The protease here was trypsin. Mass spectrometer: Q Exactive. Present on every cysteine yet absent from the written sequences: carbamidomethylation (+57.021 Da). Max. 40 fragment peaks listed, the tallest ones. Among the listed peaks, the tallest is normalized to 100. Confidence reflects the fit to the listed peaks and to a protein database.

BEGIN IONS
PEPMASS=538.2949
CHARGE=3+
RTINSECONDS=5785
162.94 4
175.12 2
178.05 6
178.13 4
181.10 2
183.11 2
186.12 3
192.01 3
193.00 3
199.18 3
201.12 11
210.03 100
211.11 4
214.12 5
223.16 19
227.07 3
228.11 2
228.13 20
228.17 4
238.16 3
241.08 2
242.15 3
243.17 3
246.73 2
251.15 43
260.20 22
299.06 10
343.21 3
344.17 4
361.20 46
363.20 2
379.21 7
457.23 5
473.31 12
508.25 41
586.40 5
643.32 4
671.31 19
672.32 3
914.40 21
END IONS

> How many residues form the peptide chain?
Residues: 13.

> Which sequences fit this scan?
HLQEYQDLLNVKL
How sure: secure, 99%
Runners-up: none close

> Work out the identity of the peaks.
361.20 b3-H2O, 251.15 b2, 508.25 b4, 260.20 y2, 914.40 b7, 228.13 internal LN, 223.16 a2, 671.31 b5, 473.31 y4, 379.21 b3, 214.12 internal NV, 643.32 a5, 228.17 internal VK, 186.12 internal NV-CO, 242.15 internal LQ, 243.17 y2-NH3

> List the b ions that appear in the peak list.
b2, b3, b4, b5 and b7.

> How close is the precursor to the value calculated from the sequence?
m/z calculated: 538.2946. Resulting error: +0.5 ppm.

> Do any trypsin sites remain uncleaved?
1 in total, after K12.

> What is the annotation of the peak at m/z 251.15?
The annotation at m/z 251.15 is b2, which stands for the first 2 residues (HL), charge 1+.